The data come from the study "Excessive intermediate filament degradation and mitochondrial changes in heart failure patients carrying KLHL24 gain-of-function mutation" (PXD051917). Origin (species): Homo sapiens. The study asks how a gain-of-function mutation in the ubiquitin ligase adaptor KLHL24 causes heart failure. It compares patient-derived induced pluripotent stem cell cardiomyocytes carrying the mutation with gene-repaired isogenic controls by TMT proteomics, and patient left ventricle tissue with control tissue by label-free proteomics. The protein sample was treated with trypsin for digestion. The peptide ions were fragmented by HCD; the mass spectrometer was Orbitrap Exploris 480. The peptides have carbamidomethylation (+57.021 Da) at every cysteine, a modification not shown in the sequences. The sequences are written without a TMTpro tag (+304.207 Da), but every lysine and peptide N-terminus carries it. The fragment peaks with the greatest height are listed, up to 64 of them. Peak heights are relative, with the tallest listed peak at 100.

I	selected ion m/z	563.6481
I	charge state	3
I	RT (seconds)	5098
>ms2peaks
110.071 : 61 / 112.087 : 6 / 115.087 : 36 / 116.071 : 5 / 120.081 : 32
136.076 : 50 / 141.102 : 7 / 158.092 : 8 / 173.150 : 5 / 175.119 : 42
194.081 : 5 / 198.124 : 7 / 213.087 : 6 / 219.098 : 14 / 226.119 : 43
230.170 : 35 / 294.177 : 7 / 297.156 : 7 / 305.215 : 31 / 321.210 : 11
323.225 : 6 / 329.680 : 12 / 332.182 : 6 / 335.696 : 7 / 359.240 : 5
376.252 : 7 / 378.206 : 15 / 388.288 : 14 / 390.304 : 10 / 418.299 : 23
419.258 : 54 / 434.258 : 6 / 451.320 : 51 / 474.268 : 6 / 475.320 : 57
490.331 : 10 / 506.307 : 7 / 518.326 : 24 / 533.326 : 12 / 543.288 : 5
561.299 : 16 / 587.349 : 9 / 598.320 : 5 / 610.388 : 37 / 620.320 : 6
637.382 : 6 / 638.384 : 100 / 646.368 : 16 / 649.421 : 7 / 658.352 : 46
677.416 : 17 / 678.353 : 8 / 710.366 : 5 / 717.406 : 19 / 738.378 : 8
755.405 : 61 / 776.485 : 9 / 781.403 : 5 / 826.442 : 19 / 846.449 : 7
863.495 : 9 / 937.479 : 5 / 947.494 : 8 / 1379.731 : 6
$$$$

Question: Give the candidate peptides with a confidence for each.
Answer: LGYPQAPPSGLER
Est. probability: 99%

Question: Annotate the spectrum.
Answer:
m/z 112.087: immonium R-17
m/z 136.076: immonium Y
m/z 158.092: y1-17
m/z 175.119: y1
m/z 198.124: internal-PQ-28
m/z 226.119: internal-PQ
m/z 297.156: internal-PQA
m/z 305.215: intact tag
m/z 329.680: y6^2
m/z 378.206: y7^2
m/z 390.304: a1
m/z 418.299: b1
m/z 474.268: y4
m/z 475.320: b2
m/z 543.288: y5-18
m/z 561.299: y5
m/z 610.388: a3
m/z 638.384: b3
m/z 658.352: y6
m/z 738.378: y7-17
m/z 755.405: y7
m/z 826.442: y8
m/z 863.495: b5
m/z 937.479: y9-17